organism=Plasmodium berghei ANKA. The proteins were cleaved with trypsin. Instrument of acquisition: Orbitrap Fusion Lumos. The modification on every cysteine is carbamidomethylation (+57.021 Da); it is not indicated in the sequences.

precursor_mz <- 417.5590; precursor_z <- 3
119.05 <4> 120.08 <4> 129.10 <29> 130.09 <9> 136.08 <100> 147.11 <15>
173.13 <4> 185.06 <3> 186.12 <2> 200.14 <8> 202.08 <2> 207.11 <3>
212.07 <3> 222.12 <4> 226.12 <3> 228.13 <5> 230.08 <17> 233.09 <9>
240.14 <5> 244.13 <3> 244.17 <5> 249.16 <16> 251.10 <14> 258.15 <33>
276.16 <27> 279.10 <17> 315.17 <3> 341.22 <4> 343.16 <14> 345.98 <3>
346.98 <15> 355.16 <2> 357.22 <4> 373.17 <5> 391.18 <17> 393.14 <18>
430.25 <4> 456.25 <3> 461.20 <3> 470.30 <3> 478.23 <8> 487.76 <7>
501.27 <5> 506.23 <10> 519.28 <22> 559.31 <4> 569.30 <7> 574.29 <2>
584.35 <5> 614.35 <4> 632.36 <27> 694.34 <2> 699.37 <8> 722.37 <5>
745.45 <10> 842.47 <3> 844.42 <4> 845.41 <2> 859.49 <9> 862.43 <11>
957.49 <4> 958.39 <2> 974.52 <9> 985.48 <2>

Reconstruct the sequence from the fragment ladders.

Precursor (3+) at m/z 417.5590: neutral mass 1249.655 Da.

Reading the y ions from the C-terminus, with water plus a proton (19.018) as the start:
y1 147.11: +128.09 = K
y2 276.16: +129.05 = E
y3 391.18: +115.02 = D
y4 519.28: +128.10 = K
y5 632.36: +113.08 = L/I
y6 745.45: +113.09 = L/I
y7 859.49: +114.04 = N
y8 974.52: +115.03 = D
Difference between MH+ and the last y ion: 276.14 = possibly L/I + Y (order not shown)

Reading, N- to C-terminus: {276.14}DNLLKDEK (unresolved stretches are given as masses). L is written for L/I.

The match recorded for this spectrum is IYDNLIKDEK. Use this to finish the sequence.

276.14 = IY (calculated 276.147)
Total: 1249.655 Da calculated, 1249.655 Da from the precursor.

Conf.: very strong
Assigned peaks: 129.10: y1-H2O, 130.09: y1-NH3, 136.08: Imm-Y, 147.11: y1, 200.14: internal NL-CO, 202.08: internal DN-CO, 228.13: internal NL, 230.08: internal DN, 244.13: internal KD, 249.16: a2, 251.10: internal YD-CO, 258.15: y2-H2O, 276.16: y2, 279.10: internal YD, 341.22: internal NLI, 343.16: internal DNL, 357.22: internal IKD, 373.17: y3-H2O, 391.18: y3, 393.14: internal YDN, 430.25: y7^2+, 456.25: internal DNLI, 470.30: internal LIKD, 478.23: a4, 487.76: y8^2+, 501.27: y4-H2O, 506.23: b4, 519.28: y4, 569.30: y9^2+, 614.35: y5-H2O, 632.36: y5, 745.45: y6, 859.49: y7, 974.52: y8